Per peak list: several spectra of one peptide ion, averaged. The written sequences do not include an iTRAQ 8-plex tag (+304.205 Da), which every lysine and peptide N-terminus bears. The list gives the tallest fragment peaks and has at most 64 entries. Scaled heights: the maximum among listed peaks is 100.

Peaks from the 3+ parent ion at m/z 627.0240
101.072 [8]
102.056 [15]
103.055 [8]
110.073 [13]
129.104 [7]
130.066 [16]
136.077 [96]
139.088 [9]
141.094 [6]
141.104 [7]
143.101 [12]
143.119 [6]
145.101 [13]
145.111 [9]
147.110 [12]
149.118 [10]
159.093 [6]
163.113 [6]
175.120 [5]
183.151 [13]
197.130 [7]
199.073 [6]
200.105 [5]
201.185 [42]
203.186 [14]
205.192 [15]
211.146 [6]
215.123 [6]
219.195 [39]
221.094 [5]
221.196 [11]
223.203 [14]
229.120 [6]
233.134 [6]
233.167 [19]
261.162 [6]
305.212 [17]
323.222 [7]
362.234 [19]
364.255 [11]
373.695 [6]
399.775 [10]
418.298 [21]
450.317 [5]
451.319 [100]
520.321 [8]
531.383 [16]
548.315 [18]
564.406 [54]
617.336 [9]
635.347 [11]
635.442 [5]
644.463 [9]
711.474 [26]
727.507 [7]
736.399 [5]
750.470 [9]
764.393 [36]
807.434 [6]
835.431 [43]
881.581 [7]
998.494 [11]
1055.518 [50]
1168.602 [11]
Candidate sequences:
* GWSEAYGLFLK - 99%
Mods: only the fixed ones; Formula: C76[13C]14H135N19[15N]2O22; Monoisotopic mass: 1878.0501 Da; Intensity explained: 57%; Bond coverage: 10 of 10; Protein's organism: Escherichia coli; Residues the ladder does not order: none
Peak identities: 102.056 E immonium, 136.077 Y immonium, 159.093 W immonium, 221.094 internal YG, 233.167 internal LF-CO, 261.162 internal LF, 305.212 whole tag, 362.234 b1+, 451.319 y1+, 520.321 a2+, 548.315 b2+, 564.406 y2+, 617.336 b3-H2O+, 635.347 b3+, 711.474 y3+, 736.399 a4+, 764.393 b4+, 807.434 a5+, 835.431 b5+, 881.581 y5+, 998.494 b6+, 1055.518 b7+, 1168.602 b8+

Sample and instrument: The material is from Escherichia coli. The data were collected using HCD fragmentation.